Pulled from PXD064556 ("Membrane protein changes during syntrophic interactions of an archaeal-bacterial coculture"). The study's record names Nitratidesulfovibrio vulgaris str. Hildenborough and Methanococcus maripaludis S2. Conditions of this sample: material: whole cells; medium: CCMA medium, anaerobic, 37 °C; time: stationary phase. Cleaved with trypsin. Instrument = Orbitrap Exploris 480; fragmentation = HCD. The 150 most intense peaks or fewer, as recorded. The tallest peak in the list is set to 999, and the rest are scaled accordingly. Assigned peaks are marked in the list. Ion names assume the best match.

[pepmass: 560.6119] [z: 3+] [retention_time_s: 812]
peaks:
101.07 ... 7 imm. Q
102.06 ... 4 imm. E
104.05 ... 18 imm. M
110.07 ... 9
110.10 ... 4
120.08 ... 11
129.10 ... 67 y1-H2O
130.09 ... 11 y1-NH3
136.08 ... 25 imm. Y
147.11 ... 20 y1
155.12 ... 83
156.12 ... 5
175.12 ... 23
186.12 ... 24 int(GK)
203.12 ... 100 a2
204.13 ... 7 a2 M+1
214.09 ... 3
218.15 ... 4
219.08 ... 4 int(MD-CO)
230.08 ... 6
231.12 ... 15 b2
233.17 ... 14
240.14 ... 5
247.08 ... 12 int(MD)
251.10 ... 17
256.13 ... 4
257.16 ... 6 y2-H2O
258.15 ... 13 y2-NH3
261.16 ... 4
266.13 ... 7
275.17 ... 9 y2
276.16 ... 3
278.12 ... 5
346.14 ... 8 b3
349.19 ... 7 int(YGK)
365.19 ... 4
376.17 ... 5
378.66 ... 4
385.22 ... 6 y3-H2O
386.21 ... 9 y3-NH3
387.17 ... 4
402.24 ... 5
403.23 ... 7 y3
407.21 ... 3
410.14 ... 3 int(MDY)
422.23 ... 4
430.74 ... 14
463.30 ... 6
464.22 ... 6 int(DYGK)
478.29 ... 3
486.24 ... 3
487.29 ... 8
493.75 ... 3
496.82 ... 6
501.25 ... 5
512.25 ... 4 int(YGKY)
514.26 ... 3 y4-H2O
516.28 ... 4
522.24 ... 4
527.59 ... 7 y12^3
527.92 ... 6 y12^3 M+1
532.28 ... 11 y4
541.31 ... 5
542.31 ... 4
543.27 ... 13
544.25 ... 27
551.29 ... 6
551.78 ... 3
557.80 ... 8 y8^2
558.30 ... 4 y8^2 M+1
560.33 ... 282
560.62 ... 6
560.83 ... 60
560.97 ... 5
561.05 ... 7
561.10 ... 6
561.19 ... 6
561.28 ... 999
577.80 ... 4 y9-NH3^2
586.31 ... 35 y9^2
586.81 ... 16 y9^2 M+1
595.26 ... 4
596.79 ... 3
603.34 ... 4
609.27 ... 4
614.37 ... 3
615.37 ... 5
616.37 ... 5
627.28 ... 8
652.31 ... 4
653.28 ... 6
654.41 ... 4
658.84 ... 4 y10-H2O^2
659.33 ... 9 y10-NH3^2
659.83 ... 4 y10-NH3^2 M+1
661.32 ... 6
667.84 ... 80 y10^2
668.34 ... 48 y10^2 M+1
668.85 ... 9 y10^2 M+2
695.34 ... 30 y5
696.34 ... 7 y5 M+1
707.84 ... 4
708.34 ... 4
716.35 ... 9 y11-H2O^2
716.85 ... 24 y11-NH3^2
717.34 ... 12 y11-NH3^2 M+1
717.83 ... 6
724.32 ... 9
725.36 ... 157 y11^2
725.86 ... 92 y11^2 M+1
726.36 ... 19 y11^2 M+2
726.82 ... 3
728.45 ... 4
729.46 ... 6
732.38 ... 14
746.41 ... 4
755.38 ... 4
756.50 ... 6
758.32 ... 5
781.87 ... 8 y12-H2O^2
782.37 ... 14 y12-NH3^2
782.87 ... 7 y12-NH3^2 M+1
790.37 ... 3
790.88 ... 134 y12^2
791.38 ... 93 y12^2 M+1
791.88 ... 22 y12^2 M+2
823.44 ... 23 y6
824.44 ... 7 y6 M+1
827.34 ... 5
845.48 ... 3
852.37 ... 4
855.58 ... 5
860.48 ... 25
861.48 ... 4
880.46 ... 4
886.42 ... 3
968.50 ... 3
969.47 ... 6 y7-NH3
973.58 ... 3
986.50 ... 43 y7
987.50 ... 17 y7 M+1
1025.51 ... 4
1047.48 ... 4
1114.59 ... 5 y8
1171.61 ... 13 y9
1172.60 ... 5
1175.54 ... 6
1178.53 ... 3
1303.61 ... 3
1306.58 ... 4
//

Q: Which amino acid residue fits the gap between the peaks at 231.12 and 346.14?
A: Measured gap 115.02 versus residue mass 115.03: a match to aspartate (D).

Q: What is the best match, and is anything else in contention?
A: VMDYGKYKYEQQK 99%